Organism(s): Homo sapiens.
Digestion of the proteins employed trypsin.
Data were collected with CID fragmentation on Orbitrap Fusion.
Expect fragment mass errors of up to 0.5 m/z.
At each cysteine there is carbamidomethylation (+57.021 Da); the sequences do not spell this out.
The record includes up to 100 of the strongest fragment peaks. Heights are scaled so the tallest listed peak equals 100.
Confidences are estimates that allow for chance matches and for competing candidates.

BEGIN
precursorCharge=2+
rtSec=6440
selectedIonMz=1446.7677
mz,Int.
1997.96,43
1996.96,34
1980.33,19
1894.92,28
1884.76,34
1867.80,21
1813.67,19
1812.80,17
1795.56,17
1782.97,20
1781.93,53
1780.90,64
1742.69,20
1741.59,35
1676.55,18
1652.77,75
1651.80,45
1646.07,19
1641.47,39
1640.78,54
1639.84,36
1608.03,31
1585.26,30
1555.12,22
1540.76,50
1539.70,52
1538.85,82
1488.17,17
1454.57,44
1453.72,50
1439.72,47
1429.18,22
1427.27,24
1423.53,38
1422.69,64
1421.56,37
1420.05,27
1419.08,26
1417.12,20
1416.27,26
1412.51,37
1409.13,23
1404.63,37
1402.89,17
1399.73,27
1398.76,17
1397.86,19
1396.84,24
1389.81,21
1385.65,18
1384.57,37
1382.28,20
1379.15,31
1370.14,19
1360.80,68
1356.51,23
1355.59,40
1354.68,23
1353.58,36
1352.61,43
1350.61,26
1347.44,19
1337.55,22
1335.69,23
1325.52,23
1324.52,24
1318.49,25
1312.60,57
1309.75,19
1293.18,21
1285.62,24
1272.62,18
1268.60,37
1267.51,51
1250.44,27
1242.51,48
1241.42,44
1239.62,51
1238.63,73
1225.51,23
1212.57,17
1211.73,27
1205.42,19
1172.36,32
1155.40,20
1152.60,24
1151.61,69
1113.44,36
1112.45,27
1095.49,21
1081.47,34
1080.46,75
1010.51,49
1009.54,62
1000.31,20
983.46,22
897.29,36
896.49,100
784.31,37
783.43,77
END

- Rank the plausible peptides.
  DELILEGNDIELVSNSAALIQQATTVK[Label:13C(6)15N(2)]
Conf.: very strong, 99%
Could also be: none close

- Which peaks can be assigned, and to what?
  783.43 -> y7, 896.49 -> y8, 1009.54 -> y9, 1080.46 -> y10, 1151.61 -> y11, 1238.63 -> y12, 1352.61 -> y13, 1439.72 -> y14, 1538.85 -> y15, 1651.80 -> y16, 1780.90 -> y17, 1211.73 -> y23 2+, 1112.45 -> b10, 1241.42 -> b11, 1453.72 -> b13, 1812.80 -> b17, 1996.96 -> b19, 1335.69 -> y13-NH3, 1095.49 -> b10-NH3, 1337.55 -> b12-NH3, 784.31 -> y7 isotope, 897.29 -> y8 isotope, 1010.51 -> y9 isotope, 1081.47 -> y10 isotope, 1152.60 -> y11 isotope, 1239.62 -> y12 isotope, 1353.58 -> y13 isotope, 1454.57 -> b13 isotope, 1539.70 -> y15 isotope, 1781.93 -> y17 isotope, 1813.67 -> b17 isotope, 1997.96 -> b19 isotope

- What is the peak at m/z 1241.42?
  The peak at m/z 1241.42 is the ion b11, which here means the first 11 residues (DELILEGNDIE), charge 1+.

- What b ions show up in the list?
  b10, b11, b13, b17 and b19.